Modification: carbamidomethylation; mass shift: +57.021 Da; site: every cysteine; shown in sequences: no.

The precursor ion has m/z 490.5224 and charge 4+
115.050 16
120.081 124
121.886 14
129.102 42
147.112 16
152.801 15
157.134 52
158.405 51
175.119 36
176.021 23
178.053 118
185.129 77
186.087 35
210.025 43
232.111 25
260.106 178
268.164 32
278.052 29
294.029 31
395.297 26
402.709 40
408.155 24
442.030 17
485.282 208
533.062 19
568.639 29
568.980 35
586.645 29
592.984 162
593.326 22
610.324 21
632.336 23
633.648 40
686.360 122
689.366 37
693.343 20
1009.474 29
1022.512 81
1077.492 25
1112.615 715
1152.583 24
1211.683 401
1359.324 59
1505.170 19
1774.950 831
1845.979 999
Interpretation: LAALRQQGVAFPNDFRR
Certainty: 0.90
PTMs: none
Molecular formula: C87H139N29O23
Calculated mass: 1958.0599 Da
Precursor mass error: +0.3 ppm
Intensity explained: 46%
Bond coverage: 6 of 16
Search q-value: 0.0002
Protein match: Lysine--tRNA ligase, heat inducible (lysU, P0A8N6)
Location: 26-42
Neutral mass: 1958.060 Da
Peak assignments: 1845.979 = y16 | 1774.950 = y15 | 120.081 = F immonium | 1022.512 = y8 | 185.129 = b2 | 157.134 = a2 | 402.709 = y6^2+ | 175.119 = y1 | 186.087 = int. QG | 568.639 = y14^3+

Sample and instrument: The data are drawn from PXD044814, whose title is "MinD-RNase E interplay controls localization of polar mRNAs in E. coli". The sample material stems from Escherichia coli. The peptides come from proteins digested with trypsin. What were the spectra measured on? Q Exactive Plus. Fragment peaks have been charge-reduced to 1+ wherever their charge could be determined.